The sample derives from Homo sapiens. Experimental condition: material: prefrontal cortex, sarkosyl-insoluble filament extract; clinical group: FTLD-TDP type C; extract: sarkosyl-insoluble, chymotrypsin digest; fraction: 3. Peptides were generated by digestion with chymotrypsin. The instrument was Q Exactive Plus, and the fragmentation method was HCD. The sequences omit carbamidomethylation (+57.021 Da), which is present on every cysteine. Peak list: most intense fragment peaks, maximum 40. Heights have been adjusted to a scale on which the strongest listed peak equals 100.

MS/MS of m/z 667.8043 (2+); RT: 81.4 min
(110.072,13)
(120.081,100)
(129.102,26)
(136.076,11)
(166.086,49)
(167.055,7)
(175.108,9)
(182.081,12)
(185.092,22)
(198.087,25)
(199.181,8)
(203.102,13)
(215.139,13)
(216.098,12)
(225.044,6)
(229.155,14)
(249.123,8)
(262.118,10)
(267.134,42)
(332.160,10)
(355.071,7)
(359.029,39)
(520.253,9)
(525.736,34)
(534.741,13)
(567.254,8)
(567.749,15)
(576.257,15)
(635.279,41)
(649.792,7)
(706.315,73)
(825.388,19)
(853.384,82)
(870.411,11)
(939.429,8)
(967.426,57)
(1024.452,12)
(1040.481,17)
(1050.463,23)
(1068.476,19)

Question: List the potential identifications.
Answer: RFSEDAFNTTF
Probability correct: 99%

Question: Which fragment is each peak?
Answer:
| m/z | ion |
|---|---|
| 120.08 | Imm-F |
| 853.38 | b7 |
| 706.32 | b6 |
| 967.43 | b8 |
| 166.09 | y1 |
| 267.13 | y2 |
| 635.28 | b5 |
| 525.74 | b9-H2O++ |
| 198.09 | NT-H2O internal |
| 1050.46 | b9-H2O |
| 185.09 | TT-H2O internal |
| 1068.48 | b9 |
| 825.39 | a7 |
| 1040.48 | a9 |
| 576.26 | b10-H2O++ |
| 534.74 | b9++ |
| 203.10 | TT internal |
| 216.10 | NT internal |
| 262.12 | FN internal |
| 175.11 | TT-CO internal |
| 520.25 | b4 |
| 939.43 | a8 |
| 249.12 | y2-H2O |

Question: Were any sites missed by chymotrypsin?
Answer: Count: 2. Location: after F2 and F7.

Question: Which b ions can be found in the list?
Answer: b4, b5, b6, b7, b8 and b9.

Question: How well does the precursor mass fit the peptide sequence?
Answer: The error is +0.1 ppm, given a calculated m/z of 667.8042.